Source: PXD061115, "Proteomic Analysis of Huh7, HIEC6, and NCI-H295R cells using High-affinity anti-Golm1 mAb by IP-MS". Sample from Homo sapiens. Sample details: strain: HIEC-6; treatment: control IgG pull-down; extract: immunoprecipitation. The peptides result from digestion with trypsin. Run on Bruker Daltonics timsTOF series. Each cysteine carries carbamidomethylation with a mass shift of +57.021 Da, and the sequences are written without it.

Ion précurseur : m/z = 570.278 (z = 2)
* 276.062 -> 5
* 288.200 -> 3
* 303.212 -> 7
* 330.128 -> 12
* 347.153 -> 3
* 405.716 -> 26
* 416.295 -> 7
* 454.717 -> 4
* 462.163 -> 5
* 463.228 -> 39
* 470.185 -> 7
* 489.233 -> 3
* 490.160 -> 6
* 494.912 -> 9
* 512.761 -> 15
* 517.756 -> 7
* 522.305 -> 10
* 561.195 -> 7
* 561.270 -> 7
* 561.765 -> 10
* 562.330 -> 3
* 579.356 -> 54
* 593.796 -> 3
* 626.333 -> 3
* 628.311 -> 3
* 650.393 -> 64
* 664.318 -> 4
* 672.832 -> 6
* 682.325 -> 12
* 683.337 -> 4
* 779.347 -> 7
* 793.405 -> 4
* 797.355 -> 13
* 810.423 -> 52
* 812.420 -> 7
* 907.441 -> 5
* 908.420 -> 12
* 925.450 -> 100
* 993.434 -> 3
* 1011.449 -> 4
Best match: DVDCAYLRK
Estimated confidence: high, 99%
Modified residues: only the fixed ones; Theoretical neutral mass: 1138.5441 Da; Bond coverage: 8 of 8; Precursor neutral mass: 1138.541 Da
Annotation: int(DC) (276.062), y2 (303.212), b3 (330.128), y6^2+ (405.716), y3 (416.295), y7-NH3^2+ (454.717), a4 (462.163), y7^2+ (463.228), b4 (490.160), y8^2+ (512.761), b5 (561.195), parent-H2O^2+ (561.270), parent-NH3^2+ (561.765), y4-NH3 (562.330), y4 (579.356), y5 (650.393), y6 (810.423), y7-H2O (907.441), y7-NH3 (908.420), y7 (925.450), b8 (993.434)